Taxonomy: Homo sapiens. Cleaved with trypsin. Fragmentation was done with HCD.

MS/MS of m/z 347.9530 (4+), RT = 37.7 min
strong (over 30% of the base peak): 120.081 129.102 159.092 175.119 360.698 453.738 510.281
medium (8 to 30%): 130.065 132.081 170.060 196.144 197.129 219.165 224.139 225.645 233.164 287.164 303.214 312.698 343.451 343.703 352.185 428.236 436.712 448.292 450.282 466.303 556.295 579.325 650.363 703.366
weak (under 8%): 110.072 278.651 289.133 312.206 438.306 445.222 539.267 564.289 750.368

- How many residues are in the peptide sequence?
  Residue count: 10.

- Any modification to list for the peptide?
  None.

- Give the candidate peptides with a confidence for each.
  * QIKIWFQNRR	99%

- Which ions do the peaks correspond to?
  * 120.08 = imm F
* 159.09 = imm W
* 175.12 = y(1)
* 224.14 = b(2)-H2O
* 233.16 = b(4)-H2O²⁺
* 278.65 = y(4)-NH3²⁺
* 287.16 = y(4)²⁺
* 343.45 = precursor-H2O⁴⁺
* 343.70 = precursor-H2O⁴⁺ isotope
* 352.19 = y(5)-NH3²⁺
* 360.70 = y(5)²⁺
* 428.24 = y(3)-NH3
* 445.22 = y(6)-NH3²⁺
* 453.74 = y(6)²⁺
* 466.30 = b(4)-NH3
* 510.28 = y(7)²⁺
* 556.30 = y(4)-NH3
* 703.37 = y(5)-NH3

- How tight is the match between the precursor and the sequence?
  The m/z should be 347.9532 in theory, so the error is -0.6 ppm.

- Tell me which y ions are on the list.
  y1, y4, y5, y6 and y7.

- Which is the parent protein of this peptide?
  Homeobox protein Hox-B3 (HOXB3, P14651), residues 231 to 240 (other genes whose proteins hold it: 13).

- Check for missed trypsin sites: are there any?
  Total missed: 2 (after K3 and R9).